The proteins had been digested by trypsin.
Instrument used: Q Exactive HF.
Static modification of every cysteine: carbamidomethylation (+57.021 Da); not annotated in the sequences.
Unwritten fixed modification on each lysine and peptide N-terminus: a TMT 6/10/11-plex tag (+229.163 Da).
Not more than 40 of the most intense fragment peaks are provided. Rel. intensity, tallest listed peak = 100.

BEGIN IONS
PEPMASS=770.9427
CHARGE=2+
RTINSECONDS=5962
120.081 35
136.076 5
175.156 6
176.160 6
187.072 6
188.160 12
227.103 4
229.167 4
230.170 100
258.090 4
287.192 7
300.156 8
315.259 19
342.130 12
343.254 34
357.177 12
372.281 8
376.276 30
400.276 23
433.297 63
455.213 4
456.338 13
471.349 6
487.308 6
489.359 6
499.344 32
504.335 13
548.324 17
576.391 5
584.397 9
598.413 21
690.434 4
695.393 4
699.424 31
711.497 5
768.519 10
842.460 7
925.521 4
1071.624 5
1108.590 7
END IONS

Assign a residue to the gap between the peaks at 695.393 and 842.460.
The residue matching the gap of 147.067 is phenylalanine (F), residue mass 147.068.

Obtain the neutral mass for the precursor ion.
Using (m/z − 1.00728) × 2, the mass is 1539.871 Da.

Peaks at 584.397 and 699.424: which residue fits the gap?
The step is 115.027; aspartate (D) has residue mass 115.027 and matches it.

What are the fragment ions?
376.28 = y1 +K, 433.30 = y2 +G, 548.32 = y3 +N[Deamidated], 695.39 = y4 +F, 842.46 = y5 +F, 343.25 = b1 +L, 456.34 = b2 +L, 584.40 = b3 +Q, 699.42 = b4 +D, 1108.59 = b7 +FFN[Deamidated], 315.26 = a1, 357.18 = internal LQD, 120.08 = F immonium, 230.17 = tag ion

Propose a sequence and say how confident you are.
LLQDFFN[Deamidated]GK (confidence 99%)